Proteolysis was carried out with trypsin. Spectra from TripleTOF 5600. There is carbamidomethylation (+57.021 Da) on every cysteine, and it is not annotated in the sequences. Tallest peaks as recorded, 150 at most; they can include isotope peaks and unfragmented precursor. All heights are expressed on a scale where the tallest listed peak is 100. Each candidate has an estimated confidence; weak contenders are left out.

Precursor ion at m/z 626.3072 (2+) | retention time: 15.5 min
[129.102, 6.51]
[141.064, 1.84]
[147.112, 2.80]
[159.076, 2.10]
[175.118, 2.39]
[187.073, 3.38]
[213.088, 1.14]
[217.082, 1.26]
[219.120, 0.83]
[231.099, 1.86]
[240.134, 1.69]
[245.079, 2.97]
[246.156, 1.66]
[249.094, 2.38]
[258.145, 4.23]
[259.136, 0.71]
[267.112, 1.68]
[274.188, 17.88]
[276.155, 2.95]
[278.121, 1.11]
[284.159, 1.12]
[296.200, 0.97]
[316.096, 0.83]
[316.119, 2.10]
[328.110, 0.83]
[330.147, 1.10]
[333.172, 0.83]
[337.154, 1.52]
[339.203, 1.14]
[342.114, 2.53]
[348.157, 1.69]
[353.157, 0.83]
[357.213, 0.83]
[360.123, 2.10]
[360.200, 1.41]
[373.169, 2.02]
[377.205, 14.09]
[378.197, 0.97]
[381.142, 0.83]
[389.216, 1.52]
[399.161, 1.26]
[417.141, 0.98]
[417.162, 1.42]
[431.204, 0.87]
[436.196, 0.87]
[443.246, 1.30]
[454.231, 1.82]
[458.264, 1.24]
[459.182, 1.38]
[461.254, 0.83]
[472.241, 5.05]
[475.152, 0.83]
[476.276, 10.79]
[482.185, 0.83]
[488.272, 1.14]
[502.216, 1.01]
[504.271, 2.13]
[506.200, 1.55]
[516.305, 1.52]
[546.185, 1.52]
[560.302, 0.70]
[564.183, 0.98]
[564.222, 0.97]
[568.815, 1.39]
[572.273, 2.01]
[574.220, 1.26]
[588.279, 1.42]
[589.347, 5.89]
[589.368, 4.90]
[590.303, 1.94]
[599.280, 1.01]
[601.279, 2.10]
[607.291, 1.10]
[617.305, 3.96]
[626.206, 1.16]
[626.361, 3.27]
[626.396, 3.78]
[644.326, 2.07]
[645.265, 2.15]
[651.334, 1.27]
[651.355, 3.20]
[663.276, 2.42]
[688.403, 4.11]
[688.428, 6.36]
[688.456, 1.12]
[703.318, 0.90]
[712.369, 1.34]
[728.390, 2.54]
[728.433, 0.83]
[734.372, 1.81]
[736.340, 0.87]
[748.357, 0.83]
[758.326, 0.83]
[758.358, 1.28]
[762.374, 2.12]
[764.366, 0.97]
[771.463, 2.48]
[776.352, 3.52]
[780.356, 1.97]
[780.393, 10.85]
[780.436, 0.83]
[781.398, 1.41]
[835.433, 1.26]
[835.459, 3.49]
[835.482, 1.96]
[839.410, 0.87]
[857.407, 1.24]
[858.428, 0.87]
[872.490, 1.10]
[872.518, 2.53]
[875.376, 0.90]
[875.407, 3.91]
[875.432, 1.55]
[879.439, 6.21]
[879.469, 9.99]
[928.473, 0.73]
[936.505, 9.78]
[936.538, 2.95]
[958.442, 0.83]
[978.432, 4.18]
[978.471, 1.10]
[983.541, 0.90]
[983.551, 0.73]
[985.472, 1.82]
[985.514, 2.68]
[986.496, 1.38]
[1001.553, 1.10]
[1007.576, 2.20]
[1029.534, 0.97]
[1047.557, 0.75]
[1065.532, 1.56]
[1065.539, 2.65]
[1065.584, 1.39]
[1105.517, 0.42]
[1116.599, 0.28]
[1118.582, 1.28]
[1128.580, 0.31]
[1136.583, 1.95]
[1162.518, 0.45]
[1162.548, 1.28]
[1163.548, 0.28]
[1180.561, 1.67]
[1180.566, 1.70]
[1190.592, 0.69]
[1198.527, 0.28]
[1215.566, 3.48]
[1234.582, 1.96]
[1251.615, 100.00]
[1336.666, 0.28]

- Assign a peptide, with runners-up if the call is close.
  ADETM(+15.99)VLVTEK (very high)

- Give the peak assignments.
  y1 147.112
y2 276.155
y3 377.205
y4 476.276
y5 589.347
y6 688.428
y7 835.459
y8 936.505
y9 1065.539
y10 1180.566
b2 187.073
b3 316.119
b4 417.162
b6 663.276
b7 776.352
b8 875.407
b10 1105.517
y1-H2O 129.102
y2-H2O 258.145
y4-H2O 458.264
y7-CH4SO 771.463
y9-CH4SO 1001.553
y9-H2O 1047.557
y10-H2O 1162.548
b5-H2O 546.185
b6-H2O 645.265
b7-H2O 758.326
b8-H2O 857.407
b9-H2O 958.442
a2 159.076
a7 748.357
parent-H2O++ 617.305
parent 1251.615
int TM(+15.99)V-H2O 330.147
int TM(+15.99)V 348.157
y10-H2O isotope 1163.548

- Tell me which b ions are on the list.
  b2, b3, b4, b6, b7, b8 and b10.